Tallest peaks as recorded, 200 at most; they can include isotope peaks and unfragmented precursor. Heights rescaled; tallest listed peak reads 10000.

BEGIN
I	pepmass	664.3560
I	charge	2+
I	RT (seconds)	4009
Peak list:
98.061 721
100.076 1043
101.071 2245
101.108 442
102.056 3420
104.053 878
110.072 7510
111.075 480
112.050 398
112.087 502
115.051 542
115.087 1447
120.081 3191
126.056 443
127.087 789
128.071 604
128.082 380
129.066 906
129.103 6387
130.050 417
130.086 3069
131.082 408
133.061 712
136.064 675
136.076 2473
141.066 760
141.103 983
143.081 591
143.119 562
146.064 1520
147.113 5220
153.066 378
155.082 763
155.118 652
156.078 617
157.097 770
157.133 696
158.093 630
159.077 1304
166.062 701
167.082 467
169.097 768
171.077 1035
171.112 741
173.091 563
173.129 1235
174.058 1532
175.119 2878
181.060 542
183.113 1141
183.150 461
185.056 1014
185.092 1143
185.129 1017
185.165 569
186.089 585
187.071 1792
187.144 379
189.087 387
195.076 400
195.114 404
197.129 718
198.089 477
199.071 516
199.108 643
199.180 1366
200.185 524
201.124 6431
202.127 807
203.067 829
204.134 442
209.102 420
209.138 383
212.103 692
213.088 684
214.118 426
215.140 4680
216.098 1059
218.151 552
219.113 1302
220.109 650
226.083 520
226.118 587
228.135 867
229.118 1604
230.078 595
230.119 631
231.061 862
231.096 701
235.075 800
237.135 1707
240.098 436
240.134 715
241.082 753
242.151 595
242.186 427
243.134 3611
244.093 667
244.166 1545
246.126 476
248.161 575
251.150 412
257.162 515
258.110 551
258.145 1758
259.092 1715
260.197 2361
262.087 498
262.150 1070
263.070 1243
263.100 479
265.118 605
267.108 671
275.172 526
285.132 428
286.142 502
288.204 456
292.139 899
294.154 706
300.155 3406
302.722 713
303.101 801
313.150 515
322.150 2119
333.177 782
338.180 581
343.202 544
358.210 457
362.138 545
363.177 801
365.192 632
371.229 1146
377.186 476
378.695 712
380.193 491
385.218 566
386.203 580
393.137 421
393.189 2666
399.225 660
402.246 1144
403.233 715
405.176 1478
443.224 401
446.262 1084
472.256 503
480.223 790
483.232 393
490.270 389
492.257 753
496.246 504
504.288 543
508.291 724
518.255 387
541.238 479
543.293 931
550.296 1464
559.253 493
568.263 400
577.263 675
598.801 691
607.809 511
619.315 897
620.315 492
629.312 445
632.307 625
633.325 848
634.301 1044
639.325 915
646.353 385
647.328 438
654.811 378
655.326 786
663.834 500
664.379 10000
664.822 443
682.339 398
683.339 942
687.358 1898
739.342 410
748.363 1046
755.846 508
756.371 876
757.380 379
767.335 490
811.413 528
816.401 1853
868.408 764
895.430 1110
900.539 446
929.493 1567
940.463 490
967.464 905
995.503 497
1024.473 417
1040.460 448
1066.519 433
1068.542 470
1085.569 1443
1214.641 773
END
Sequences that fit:
1) IEGVIEHFQQK	0.99
Precursor mass error: +3.2 ppm | Explained intensity: 30% | Protein match: Phenylalanine-4-hydroxylase (pah-1, P90925) | Location: 87-97 | Organism: Caenorhabditis elegans | Order not fixed by the main ion series: none
Labelled peaks: 147.113 -> y1+; 275.172 -> y2+; 403.233 -> y3+; 550.296 -> y4+; 687.358 -> y5+; 816.401 -> y6+; 929.493 -> y7+; 1085.569 -> y9+; 543.293 -> y9++; 607.809 -> y10++; 243.134 -> b2+; 300.155 -> b3+; 399.225 -> b4+; 129.103 -> y1-H2O+; 130.086 -> y1-NH3+; 257.162 -> y2-H2O+; 258.145 -> y2-NH3+; 385.218 -> y3-H2O+; 386.203 -> y3-NH3+; 1068.542 -> y9-NH3+; 598.801 -> y10-H2O++; 215.140 -> a2+; 371.229 -> a4+; 286.142 -> internal-EGV; 380.193 -> internal-IEH; 101.071 -> immonium Q; 101.108 -> immonium K; 102.056 -> immonium E; 110.072 -> immonium H; 120.081 -> immonium F; 111.075 -> immonium H 13C

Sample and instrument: Species listed for the study: Caenorhabditis elegans and Homo sapiens. Protein digestion was performed with trypsin. Mass spectrometer: Q Exactive HF. Fragmentation method: HCD.